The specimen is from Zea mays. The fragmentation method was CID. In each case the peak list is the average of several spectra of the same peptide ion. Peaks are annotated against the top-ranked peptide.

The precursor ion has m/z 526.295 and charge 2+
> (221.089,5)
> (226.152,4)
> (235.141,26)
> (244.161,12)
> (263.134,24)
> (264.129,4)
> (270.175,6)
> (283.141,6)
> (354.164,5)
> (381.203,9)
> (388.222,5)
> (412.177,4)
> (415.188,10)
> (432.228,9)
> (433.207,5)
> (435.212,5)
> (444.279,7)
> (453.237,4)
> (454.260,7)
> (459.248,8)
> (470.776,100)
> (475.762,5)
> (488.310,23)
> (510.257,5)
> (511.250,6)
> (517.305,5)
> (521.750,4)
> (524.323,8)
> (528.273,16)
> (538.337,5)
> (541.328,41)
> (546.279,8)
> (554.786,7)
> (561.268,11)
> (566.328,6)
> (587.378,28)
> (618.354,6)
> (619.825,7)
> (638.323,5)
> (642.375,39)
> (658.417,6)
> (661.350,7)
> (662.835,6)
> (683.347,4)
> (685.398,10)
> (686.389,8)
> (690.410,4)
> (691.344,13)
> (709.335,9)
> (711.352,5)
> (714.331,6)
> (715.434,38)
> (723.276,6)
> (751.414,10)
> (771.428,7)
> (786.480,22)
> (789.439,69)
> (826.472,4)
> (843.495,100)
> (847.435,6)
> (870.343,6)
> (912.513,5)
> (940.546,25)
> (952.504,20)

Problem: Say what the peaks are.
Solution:
244.161,y2
444.279,y4
541.328,y5
642.375,y6
789.439,y7
952.504,y8
263.134,b2
511.250,b4
226.152,y2-18
771.428,y7-18
235.141,a2
412.177,internal-YFT
433.207,internal-FTPS

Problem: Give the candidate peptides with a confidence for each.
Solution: VYFTPSIPK (prob. 0.99)

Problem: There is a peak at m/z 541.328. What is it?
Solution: m/z: 541.328 | Ion: y5 | Description: the last 5 residues (PSIPK), charge 1+

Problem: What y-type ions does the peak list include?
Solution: y2, y4, y5, y6, y7 and y8.

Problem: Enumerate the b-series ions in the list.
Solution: b2 and b4.